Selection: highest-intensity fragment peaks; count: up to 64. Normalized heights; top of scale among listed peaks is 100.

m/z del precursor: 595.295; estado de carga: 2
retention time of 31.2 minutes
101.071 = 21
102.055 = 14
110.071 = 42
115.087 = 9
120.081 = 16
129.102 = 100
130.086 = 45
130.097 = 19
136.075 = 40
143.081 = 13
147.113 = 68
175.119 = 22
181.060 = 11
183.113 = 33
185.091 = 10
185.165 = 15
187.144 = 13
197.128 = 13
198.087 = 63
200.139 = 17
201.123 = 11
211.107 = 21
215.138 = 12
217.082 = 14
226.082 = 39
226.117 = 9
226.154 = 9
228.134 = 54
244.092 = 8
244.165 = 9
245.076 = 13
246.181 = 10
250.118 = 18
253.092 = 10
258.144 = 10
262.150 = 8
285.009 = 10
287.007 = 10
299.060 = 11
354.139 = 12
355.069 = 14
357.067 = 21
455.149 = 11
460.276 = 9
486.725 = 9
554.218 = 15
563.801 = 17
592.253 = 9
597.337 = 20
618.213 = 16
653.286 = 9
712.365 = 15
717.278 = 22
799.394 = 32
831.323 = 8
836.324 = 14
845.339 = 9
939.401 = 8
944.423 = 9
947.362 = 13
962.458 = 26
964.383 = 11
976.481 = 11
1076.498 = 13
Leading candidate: LNYSDHDVVK
Confidence: firm, 99%
PTMs: none
Monoisotopic mass: 1188.5775 Da
Bond coverage: 9 of 9
From protein: Adaptor protein complex 2, mu subunit, isoform A (AP-2mu, O62530)
Taxon: Drosophila melanogaster
Measured neutral mass: 1188.575 Da
Order not shown by the fragments: none
Fragment assignments:
Imm-H	110.071
y1-18	129.102
y1-17	130.086
Imm-Y	136.075
y1	147.113
a2	200.139
b2-17	211.107
b2	228.134
y2	246.181
SDHD internal	455.149
y4	460.276
y5	597.337
y6	712.365
y7	799.394
b7	845.339
y8	962.458
y9	1076.498

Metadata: The sample derives from Drosophila melanogaster. Proteolytic enzyme: trypsin. MS/MS on Q Exactive, fragmentation by HCD.